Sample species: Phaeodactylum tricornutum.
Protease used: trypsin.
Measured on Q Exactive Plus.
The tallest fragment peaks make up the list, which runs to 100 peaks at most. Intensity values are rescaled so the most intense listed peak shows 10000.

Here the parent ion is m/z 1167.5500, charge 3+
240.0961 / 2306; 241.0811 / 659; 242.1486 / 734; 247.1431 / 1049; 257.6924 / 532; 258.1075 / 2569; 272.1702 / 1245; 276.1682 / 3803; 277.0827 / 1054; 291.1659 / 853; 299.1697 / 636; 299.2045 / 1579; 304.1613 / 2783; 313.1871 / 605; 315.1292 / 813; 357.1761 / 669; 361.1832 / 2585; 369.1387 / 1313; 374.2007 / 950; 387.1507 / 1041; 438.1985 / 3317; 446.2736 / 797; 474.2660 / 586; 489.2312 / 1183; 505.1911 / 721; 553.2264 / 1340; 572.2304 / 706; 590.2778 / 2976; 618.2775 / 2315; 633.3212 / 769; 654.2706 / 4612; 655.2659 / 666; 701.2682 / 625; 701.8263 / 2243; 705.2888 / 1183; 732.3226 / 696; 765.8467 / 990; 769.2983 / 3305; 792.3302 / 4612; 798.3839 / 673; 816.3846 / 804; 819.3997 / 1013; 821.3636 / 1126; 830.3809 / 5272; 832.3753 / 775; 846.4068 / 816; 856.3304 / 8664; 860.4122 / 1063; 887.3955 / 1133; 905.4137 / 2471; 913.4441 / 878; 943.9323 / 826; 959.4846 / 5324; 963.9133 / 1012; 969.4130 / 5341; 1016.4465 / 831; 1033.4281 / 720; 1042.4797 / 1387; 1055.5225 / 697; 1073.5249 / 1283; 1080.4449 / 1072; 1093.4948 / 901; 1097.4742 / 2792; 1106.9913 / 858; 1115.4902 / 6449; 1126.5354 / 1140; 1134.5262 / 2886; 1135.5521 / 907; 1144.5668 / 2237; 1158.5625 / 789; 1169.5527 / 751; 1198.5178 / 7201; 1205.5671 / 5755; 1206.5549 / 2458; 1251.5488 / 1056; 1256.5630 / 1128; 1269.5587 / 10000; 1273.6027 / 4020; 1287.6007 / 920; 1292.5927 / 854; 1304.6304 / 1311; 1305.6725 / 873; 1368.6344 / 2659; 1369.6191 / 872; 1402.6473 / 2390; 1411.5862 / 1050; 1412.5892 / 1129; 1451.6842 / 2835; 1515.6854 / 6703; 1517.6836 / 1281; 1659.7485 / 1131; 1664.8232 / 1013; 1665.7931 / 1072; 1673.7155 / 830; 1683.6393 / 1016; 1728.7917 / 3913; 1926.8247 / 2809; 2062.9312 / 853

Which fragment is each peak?
240.10 (int(EQ-H2O)) | 242.15 (int(QL)) | 247.14 (int(VF)) | 258.11 (int(EQ)) | 277.08 (int(EM[Oxidation])) | 291.17 (y3) | 304.16 (int(GVF)) | 315.13 (int(NAE)) | 357.18 (int(EIGG)) | 361.18 (int(GGVF)) | 369.14 (int(EEQ-H2O)) | 374.20 (y4-CH4SO) | 387.15 (int(EEQ)) | 438.20 (y4) | 489.23 (y5-CH4SO) | 505.19 (int(EM[Oxidation]EV)) | 553.23 (y5) | 590.28 (y6-CH4SO) | 618.28 (b5) | 654.27 (y6) | 701.83 (b12²⁺) | 732.32 (b6) | 765.85 (b13²⁺) | 769.30 (y7) | 792.33 (y8-CH4SO) | 821.36 (b14-H2O²⁺) | 830.38 (b14²⁺) | 856.33 (y8) | 860.41 (b7) | 905.41 (y9-CH4SO) | 943.93 (b17²⁺) | 959.48 (b8) | 969.41 (y9) | 1055.52 (b9-H2O) | 1073.52 (b9) | 1080.44 (y10-NH3) | 1097.47 (y10) | 1126.54 (b10-H2O) | 1134.53 (y11-CH4SO) | 1144.57 (b10) | 1198.52 (y11) | 1205.57 (y23-H2O²⁺) | 1251.55 (y12-H2O) | 1256.56 (b11-NH3) | 1269.56 (y12) | 1273.60 (b11) | 1304.63 (y13-CH4SO) | 1368.63 (y13) | 1402.65 (b12) | 1515.69 (y14) | 1659.75 (b14) | 1728.79 (y17)

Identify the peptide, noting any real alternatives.
#1 IEM[Oxidation]EVNKVNAEEQEIGGVFVATQLSDTDM[Oxidation]GSK [99%]